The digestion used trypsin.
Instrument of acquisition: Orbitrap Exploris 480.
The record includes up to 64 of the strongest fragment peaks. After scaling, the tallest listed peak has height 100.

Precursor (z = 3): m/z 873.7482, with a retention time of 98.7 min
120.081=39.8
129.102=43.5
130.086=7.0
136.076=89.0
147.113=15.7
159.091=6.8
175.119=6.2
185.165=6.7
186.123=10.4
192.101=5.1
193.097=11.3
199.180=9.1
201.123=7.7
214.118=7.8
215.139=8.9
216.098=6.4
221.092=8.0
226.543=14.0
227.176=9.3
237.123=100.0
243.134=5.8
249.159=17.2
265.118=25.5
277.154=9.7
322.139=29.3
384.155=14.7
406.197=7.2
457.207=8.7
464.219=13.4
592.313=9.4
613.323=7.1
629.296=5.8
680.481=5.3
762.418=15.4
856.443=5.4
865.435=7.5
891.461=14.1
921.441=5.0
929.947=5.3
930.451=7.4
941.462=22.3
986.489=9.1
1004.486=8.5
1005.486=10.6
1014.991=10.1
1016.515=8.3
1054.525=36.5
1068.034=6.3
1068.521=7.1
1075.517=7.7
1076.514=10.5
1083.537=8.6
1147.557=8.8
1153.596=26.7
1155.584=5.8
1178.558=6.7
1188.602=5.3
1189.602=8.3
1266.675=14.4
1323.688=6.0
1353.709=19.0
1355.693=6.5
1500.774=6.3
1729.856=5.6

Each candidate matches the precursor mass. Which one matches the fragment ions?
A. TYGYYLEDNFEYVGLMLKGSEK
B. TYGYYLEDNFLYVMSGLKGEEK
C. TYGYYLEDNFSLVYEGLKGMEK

C (TYGYYLEDNFSLVYEGLKGMEK).

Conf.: very high
Peak identities:
- a2, 237.123
- imm Y, 136.076
- y1-H2O, 129.102
- imm F, 120.081
- y9, 1054.525
- b3, 322.139
- y10, 1153.596
- b2, 265.118
- y12, 1353.709
- int(YL-CO), 249.159
- y1, 147.113
- y7, 762.418
- int(YGY), 384.155
- y11, 1266.675
- y8, 891.461
- y4, 464.219
- int(YG-CO), 193.097
- int(KG), 186.123
- int(YL), 277.154
- y5, 592.313
- y17^2, 986.489
- int(LE-CO), 215.139
- int(YG), 221.092
- int(SL), 201.123
- y15^2, 865.435
- y16^2+i, 930.451
- int(YLE), 406.197
- y1-NH3, 130.086
- y18^2, 1068.034
- y13, 1500.774
- int(LE), 243.134
- y15, 1729.856
- y16^2, 929.947
- y16-NH3^2, 921.441